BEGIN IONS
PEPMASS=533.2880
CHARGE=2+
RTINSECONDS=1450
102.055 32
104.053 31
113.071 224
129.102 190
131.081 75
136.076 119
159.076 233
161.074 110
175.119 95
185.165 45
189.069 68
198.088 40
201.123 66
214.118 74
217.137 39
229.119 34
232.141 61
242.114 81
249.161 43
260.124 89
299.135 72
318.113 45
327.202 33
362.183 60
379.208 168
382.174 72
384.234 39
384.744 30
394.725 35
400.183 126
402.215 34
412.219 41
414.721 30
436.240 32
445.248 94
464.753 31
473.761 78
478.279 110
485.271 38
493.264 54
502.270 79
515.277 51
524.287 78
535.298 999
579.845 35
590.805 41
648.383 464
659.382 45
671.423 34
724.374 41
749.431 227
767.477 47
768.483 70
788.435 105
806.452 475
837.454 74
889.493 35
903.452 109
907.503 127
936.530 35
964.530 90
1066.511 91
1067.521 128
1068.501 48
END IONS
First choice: TGTGTIGVFGR
Posterior probability: 0.99
Elemental formula: C46H76N14O15; Matched intensity: 61%; Bond coverage: 10 of 10; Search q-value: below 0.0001; Taxon: Akkermansia muciniphila; Observed mass: 1064.561 Da; Order not fixed by the main ion series: none
Peaks accounted for:
* 131.081 = a2
* 159.076 = b2
* 175.119 = y1
* 232.141 = y2
* 242.114 = b3-H2O
* 260.124 = b3
* 299.135 = b4-H2O
* 362.183 = y3-NH3
* 379.208 = y3
* 394.725 = y8-H2O++
* 400.183 = b5-H2O
* 445.248 = y9-H2O++
* 473.761 = y10-H2O++
* 478.279 = y4
* 524.287 = precursor-H2O++
* 535.298 = y5
* 648.383 = y6
* 749.431 = y7
* 788.435 = y8-H2O
* 806.452 = y8
* 889.493 = y9-H2O
* 907.503 = y9
* 964.530 = y10
Likely interfering peptide: GMEVIYDEENLKR/3 at m/z 532.60, with b2 189.069, b3 318.113, y5 659.382, y7 903.452, y8 1066.511

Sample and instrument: The biological source of the sample is Akkermansia muciniphila ATCC BAA-835. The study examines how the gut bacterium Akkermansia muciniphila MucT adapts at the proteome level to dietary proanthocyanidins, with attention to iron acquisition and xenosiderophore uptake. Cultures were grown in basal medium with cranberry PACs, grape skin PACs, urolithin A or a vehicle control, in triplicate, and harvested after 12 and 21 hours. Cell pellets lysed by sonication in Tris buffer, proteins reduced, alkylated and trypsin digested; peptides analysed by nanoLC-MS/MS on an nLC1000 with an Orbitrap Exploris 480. Experimental condition: strain: MucT (ATCC BAA-835); material: cells; medium: basal medium; treatment: vehicle control; time: 21 h. Protein cleavage by trypsin. The peptide ions were fragmented by HCD; the mass spectrometer was Orbitrap Exploris 480.